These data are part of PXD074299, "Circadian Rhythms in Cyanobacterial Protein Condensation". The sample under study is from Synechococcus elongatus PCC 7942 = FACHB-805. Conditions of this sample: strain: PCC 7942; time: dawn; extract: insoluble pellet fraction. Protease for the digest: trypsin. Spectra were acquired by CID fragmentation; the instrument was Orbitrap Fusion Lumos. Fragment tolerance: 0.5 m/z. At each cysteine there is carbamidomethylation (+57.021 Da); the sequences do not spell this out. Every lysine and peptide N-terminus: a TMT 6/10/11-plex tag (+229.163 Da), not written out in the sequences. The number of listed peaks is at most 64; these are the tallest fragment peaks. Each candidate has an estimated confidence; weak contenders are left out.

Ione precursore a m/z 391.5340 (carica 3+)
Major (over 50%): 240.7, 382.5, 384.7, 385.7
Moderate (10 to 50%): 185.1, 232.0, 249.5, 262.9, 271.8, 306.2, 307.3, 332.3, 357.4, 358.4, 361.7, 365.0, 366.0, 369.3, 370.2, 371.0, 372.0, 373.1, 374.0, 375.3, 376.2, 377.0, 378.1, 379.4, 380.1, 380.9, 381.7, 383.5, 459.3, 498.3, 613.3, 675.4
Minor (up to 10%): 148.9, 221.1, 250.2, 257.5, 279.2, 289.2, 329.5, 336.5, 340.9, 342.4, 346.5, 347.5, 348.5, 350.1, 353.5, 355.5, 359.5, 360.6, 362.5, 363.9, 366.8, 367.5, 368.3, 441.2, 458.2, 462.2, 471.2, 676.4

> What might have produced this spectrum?
QTTDEHGR - 99%

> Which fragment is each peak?
parent-H2O+++ (385.7) | b(4)+ (675.4) | y(3)+ (369.3) | y(5)+ (613.3) | b(2)+ (459.3) | y(4)+ (498.3) | b(6)++ (471.2) | b(4)+ 13C (676.4)

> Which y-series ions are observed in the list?
y3, y4 and y5.